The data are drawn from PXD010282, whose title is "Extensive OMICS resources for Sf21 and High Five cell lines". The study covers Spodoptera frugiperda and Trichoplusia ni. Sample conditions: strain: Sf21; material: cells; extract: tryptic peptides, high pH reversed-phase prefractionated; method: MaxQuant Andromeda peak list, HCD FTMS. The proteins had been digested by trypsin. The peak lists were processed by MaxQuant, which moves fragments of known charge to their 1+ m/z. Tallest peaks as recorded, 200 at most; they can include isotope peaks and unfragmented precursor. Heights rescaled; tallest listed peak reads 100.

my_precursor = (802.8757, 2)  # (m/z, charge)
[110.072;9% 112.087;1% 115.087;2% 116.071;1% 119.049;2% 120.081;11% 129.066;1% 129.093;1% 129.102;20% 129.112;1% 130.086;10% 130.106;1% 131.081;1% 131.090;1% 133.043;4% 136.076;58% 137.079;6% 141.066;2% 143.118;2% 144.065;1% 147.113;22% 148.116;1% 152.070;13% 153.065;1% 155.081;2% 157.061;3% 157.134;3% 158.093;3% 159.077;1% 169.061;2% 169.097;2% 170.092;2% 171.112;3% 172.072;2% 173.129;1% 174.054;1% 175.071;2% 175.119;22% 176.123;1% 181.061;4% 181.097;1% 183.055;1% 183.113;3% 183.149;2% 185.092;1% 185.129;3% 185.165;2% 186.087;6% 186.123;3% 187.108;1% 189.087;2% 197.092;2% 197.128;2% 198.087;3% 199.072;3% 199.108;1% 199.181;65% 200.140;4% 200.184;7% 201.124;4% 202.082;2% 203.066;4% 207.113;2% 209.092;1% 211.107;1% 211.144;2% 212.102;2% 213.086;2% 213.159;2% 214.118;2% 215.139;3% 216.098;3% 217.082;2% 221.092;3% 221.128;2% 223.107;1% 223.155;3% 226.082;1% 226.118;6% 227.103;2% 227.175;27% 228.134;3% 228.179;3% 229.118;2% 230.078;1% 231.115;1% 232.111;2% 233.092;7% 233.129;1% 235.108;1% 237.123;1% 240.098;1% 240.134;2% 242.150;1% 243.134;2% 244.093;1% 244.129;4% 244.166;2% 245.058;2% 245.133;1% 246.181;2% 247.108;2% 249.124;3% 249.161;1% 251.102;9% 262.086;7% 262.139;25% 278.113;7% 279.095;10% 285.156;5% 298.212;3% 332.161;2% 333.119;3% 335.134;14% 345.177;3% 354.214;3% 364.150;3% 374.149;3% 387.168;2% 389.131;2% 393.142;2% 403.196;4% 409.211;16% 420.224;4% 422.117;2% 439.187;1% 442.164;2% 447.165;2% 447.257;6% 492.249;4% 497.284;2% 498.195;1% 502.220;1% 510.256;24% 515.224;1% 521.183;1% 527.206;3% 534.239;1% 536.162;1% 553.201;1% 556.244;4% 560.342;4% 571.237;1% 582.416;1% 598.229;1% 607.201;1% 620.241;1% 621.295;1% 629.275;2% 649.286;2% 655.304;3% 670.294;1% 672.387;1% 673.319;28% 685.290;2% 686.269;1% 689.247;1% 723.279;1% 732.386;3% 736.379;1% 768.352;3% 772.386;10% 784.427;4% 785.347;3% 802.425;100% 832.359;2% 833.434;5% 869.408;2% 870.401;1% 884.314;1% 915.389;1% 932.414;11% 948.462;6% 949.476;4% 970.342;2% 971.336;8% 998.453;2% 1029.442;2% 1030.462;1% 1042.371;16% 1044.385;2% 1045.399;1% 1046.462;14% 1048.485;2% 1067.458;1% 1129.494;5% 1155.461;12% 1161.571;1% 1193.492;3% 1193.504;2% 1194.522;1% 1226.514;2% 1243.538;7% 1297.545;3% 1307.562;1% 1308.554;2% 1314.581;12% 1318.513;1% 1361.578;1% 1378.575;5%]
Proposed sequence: LIANM[+15.9949]NC[+57.0215]VYTFDK, 99%
Modifications: oxidation on M5 and carbamidomethylation on C7
Monoisotopic mass: 1603.7375 Da
Cleavages seen: 10 of 12
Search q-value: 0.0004
Source protein: SFRICE_007016 (LOC118269277, A0A2H1VDE7)
Location: 277-289
Neutral mass: 1603.737 Da
Assigned peaks: 147.113 y1 +K | 262.139 y2 +D | 409.211 y3 +F | 510.256 y4 +T | 673.319 y5 +Y | 772.386 y6 +V | 1046.462 y8 +NC[+57.0215] | 1193.492 y9 +M[+15.9949] | 1378.575 y11 +AN | 227.175 b2 +LI | 298.212 b3 +A | 129.102 y1-H2O | 130.086 y1-NH3 | 244.129 y2-H2O | 492.249 y4-H2O | 655.304 y5-H2O | 1029.442 y8-NH3 | 515.224 y8-NH3++ | 1129.494 y9-CH4SO | 1243.538 y10-CH4SO | 1314.581 y11-CH4SO | 199.181 a2 | 157.134 internal IA-CO | 158.093 internal AN-CO | 185.129 internal IA | 186.087 internal AN | 221.128 internal TF-CO | 231.115 internal TF-H2O | 249.124 internal TF | 262.086 internal NM[+15.9949] | 364.150 internal TFD | 374.149 internal NC[+57.0215]V | 422.117 internal M[+15.9949]NC[+57.0215] | 447.165 internal ANM[+15.9949]N | 521.183 internal M[+15.9949]NC[+57.0215]V | 536.162 internal NM[+15.9949]NC[+57.0215] | 120.081 immonium F | 133.043 immonium C(cam) | 136.076 immonium Y | 130.106 y1-H2O isotope | 131.090 y1-NH3 isotope | 137.079 immonium Y isotope | 148.116 y1 isotope | 200.184 a2 isotope | 228.179 b2 isotope | 245.133 y2-H2O isotope